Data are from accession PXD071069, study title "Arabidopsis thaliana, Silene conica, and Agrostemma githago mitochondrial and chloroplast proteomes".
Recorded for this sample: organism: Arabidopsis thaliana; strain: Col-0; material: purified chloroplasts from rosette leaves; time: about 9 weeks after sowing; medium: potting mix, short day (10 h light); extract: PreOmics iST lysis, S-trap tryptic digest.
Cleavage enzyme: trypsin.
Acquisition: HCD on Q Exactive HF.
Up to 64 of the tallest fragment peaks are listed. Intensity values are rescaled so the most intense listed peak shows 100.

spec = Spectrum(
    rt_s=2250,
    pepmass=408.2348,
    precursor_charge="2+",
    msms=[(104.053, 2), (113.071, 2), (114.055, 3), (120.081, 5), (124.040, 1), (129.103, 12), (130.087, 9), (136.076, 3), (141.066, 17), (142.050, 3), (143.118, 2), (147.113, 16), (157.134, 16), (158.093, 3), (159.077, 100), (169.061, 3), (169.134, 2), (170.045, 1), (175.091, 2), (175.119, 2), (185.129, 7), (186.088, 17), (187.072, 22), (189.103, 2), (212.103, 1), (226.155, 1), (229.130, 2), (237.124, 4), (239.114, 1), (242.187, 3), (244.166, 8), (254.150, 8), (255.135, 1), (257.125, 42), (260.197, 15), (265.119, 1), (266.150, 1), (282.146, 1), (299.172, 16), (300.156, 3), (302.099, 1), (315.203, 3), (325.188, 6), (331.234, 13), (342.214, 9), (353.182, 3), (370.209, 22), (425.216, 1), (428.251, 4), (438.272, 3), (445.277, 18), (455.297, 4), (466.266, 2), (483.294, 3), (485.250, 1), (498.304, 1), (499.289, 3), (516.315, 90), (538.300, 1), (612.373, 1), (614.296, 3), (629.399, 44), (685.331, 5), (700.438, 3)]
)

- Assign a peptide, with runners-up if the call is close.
  DAIANALK (prob. 0.99)

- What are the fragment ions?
  147.113 y1, 260.197 y2, 331.234 y3, 445.277 y4, 516.315 y5, 629.399 y6, 315.203 y6++, 700.438 y7, 187.072 b2, 300.156 b3, 129.103 y1-H2O, 130.087 y1-NH3, 242.187 y2-H2O, 428.251 y4-NH3, 499.289 y5-NH3, 612.373 y6-NH3, 169.061 b2-H2O, 282.146 b3-H2O, 353.182 b4-H2O, 159.077 a2, 157.134 internal AI-CO, 158.093 internal AN-CO, 185.129 internal AI, 186.088 internal AN, 257.125 internal ANA, 299.172 internal IAN, 370.209 internal AIAN